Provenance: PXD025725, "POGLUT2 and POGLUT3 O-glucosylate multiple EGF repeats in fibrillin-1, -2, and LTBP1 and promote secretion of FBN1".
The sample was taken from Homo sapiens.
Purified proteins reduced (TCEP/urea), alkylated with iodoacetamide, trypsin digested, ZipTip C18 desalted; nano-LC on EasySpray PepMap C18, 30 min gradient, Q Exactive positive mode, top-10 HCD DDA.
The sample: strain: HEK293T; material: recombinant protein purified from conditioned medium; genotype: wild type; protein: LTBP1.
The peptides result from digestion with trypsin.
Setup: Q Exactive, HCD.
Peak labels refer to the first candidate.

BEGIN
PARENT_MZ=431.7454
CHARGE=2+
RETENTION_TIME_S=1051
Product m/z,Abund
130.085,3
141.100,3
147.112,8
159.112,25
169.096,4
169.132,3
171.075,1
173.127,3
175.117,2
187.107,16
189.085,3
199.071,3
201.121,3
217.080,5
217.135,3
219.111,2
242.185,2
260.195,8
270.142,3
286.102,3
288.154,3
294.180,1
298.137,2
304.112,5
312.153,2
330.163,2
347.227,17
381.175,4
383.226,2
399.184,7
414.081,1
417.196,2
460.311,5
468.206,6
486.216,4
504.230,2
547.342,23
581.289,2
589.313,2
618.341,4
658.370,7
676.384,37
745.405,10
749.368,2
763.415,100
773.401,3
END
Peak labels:
147.112: y1
260.195: y2
347.227: y3
460.311: y4
547.342: y5
676.384: y6
763.415: y7
187.107: b2
130.085: y1-NH3
242.185: y2-H2O
658.370: y6-H2O
745.405: y7-H2O
169.096: b2-H2O
298.137: b3-H2O
159.112: a2
288.154: a3
173.127: SL-CO internal
189.085: SE-CO internal
199.071: SE-H2O internal
201.121: SL internal
217.080: SE internal
286.102: SES-H2O internal
304.112: SES internal
312.153: ESL-H2O internal
330.163: ESL internal
417.196: SESL internal
Shortlist:
1) VSESLSLK, 99%
Modifications: none | Formula: C37H67N9O14 | Calculated monoisotopic mass: 861.4807 Da | Precursor error: -5.2 ppm | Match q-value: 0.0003 | Source protein: Alpha-2-macroglobulin (A2M, Q7SIH1) | Position in protein: 964-971 | Neutral mass: 861.476 Da